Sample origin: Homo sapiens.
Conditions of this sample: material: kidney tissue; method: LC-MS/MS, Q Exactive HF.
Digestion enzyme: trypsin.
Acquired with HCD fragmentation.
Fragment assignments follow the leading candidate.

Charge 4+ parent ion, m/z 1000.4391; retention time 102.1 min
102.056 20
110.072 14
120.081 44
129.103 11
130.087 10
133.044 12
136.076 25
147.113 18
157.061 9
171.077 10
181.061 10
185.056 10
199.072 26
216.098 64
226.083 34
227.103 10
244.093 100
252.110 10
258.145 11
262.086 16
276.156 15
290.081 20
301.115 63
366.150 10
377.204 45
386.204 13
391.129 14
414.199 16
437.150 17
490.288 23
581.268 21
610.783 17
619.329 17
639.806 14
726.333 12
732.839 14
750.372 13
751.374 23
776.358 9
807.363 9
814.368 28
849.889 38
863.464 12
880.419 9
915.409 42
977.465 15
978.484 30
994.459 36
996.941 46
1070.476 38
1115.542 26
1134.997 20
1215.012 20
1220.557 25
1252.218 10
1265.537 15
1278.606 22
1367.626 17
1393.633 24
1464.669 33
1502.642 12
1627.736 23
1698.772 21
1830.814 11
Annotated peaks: [(147.11, "y(1) +K"), (276.16, "y(2) +E"), (377.20, "y(3) +T"), (490.29, "y(4) +I"), (619.33, "y(5) +E"), (750.37, "y(6) +M"), (863.46, "y(7) +L"), (978.48, "y(8) +D"), (1115.54, "y(9) +H"), (1278.61, "y(10) +Y"), (639.81, "y(10)++"), (1393.63, "y(11) +D"), (1464.67, "y(12) +A"), (732.84, "y(12)++"), (1627.74, "y(13) +Y"), (814.37, "y(13)++"), (1698.77, "y(14) +A"), (849.89, "y(14)++"), (915.41, "y(15)++ +M"), (996.94, "y(16)++ +Y"), (1070.48, "y(17)++ +F"), (1135.00, "y(18)++ +E"), (1215.01, "y(19)++ +C[Carbamidomethyl]"), (1265.54, "y(20)++ +T"), (1502.64, "y(24)++"), (1252.22, "y(31)+++"), (244.09, "b(2) +NE"), (301.12, "b(3) +G"), (414.20, "b(4) +I"), (880.42, "b(8)"), (994.46, "b(9) +N"), (1220.56, "b(11) +PE"), (610.78, "b(11)++"), (1367.63, "b(12) +F"), (129.10, "y(1)-H2O"), (130.09, "y(1)-NH3"), (258.15, "y(2)-H2O"), (226.08, "b(2)-H2O"), (726.33, "b(7)-NH3"), (776.36, "b(14)-H2O++"), (216.10, "a(2)"), (386.20, "a(4)"), (227.10, "internal PE"), (252.11, "internal HN"), (262.09, "internal TC[Carbamidomethyl]"), (290.08, "internal C[Carbamidomethyl]E"), (366.15, "internal YMA"), (391.13, "internal TC[Carbamidomethyl]E"), (437.15, "internal C[Carbamidomethyl]EF"), (102.06, "imm E"), (110.07, "imm H"), (120.08, "imm F"), (133.04, "imm C(cam)"), (136.08, "imm Y"), (751.37, "y(6) 13C")]
First choice: NEGIDLTHNPEFTTC[Carbamidomethyl]EFYMAYADYHDLMEITEK as its M+1 isotope
Confidence: 0.90
Formula: C176H253N41O60S3; Theoretical neutral mass: 3996.7169 Da; Matched intensity: 91%; Bond coverage: 27 of 32; Taxon: Homo sapiens; Observed mass: 3997.727 Da (M+1 peak); Order not fixed by the main ion series: N1-E2, D5-H8, P10-E11